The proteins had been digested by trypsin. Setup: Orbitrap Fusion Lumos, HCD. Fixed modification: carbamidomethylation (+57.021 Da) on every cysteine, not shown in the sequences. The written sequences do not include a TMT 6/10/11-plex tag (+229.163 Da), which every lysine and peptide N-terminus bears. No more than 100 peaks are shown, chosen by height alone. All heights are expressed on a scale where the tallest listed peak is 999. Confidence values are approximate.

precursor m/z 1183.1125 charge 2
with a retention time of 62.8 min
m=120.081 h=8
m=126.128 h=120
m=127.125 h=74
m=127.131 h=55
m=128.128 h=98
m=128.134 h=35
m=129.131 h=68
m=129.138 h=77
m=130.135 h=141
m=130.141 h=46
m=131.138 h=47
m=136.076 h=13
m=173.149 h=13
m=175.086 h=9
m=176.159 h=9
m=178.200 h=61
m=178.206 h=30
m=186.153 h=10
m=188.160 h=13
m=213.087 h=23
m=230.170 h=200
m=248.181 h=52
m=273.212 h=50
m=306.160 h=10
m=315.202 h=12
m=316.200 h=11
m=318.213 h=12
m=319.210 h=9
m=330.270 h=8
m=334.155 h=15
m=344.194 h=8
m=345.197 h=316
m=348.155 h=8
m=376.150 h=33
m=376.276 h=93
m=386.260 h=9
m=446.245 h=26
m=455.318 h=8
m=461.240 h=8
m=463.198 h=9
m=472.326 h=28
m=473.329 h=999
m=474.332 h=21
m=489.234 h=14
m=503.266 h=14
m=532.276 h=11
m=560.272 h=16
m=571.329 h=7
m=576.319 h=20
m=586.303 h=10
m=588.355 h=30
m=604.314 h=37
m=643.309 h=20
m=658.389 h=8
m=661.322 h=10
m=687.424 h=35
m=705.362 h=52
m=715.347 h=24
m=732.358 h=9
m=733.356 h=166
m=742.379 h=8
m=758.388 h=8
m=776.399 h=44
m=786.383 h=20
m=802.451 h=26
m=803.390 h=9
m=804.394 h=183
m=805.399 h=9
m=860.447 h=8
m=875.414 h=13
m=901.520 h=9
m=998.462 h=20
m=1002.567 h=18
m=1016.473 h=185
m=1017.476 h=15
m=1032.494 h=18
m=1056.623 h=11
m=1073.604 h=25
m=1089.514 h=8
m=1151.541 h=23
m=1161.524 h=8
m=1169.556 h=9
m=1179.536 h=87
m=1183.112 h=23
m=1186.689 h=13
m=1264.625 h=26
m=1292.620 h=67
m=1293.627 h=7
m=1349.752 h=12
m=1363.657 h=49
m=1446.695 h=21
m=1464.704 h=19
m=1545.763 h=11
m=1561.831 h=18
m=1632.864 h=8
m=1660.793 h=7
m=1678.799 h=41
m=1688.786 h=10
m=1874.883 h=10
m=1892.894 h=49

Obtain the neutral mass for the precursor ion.
M = (m/z − 1.00728) × 2 = 2364.210 Da.

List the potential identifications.
  N(deam)TGTEAPDYLATVDVDPK	99%

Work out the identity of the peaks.
reporter at 126.128; reporter at 127.125; reporter at 127.131; reporter at 128.128; reporter at 128.134; reporter at 129.131; reporter at 129.138; reporter at 130.135; reporter at 130.141; reporter at 131.138; imm(Y) at 136.076; int(PD) at 213.087; whole tag at 230.170; b1 at 345.197; int(PDY) at 376.150; y1 at 376.276; b2 at 446.245; y2-H2O at 455.318; y2 at 473.329; y2 isotope at 474.332; int(PDYL) at 489.234; b3 at 503.266; int(PDYLA) at 560.272; y3-NH3 at 571.329; a4 at 576.319; b4-H2O at 586.303; y3 at 588.355; b4 at 604.314; int(PDYLAT) at 661.322; y4 at 687.424; a5 at 705.362; b5-H2O at 715.347; b5 at 733.356; a6 at 776.399; b6-H2O at 786.383; y5 at 802.451; b6 at 804.394; b6 isotope at 805.399; y6 at 901.520; b8-H2O at 998.462; y7 at 1002.567; b8 at 1016.473; b8 isotope at 1017.476; y8 at 1073.604; a9 at 1151.541; b9-H2O at 1161.524; b9 at 1179.536; precursor 2+ at 1183.112; y9 at 1186.689; a10 at 1264.625; b10 at 1292.620; b10 isotope at 1293.627; y10 at 1349.752; b11 at 1363.657; b12-H2O at 1446.695; b12 at 1464.704; b13-H2O at 1545.763; y12 at 1561.831; y13 at 1632.864; b14-H2O at 1660.793; b14 at 1678.799; b16-H2O at 1874.883; b16 at 1892.894

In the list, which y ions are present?
y1, y2, y3, y4, y5, y6, y7, y8, y9, y10, y12 and y13.